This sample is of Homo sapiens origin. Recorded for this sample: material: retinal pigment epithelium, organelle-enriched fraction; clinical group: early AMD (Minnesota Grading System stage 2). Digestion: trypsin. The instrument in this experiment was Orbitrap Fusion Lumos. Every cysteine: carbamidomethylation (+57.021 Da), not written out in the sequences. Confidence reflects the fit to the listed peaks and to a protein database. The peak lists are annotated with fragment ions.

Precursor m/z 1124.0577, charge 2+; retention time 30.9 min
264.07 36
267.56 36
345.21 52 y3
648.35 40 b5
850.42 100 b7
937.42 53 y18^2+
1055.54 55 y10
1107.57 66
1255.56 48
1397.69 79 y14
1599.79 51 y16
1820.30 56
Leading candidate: FILHHSDPASSPQNVANSPTK
Probability correct: 60%
Measured neutral mass: 2246.101 Da